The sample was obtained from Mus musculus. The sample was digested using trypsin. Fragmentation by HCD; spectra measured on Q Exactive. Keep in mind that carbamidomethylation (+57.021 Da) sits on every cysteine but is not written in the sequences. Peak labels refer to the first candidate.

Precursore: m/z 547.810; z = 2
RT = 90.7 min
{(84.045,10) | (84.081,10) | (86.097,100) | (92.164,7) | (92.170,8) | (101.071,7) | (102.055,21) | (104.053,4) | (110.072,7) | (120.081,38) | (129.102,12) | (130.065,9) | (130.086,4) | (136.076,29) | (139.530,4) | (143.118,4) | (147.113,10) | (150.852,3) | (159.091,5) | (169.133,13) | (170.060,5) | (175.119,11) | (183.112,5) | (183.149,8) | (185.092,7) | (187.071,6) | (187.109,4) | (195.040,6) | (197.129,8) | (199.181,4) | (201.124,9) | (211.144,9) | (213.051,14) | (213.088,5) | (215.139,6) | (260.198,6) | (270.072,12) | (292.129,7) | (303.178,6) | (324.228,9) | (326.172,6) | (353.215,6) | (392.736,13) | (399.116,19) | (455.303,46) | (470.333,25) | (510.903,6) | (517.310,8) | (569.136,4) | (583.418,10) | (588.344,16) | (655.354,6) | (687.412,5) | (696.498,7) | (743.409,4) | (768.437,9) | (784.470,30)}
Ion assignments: y1 = 147.113, y2 = 260.198, y4 = 470.333, y5 = 583.418, y6 = 696.498, b2 = 213.051, b3 = 270.072, b4 = 399.116, y1-H2O = 129.102, y1-NH3 = 130.086, b2-H2O = 195.040, internal LLP = 324.228, immonium E-H2O = 84.045, immonium K-NH3 = 84.081, immonium L/I = 86.097, immonium E = 102.055
Best candidate: DN(-nh3)GELLPILK
Probability: 75%
Observed mass: 1093.605 Da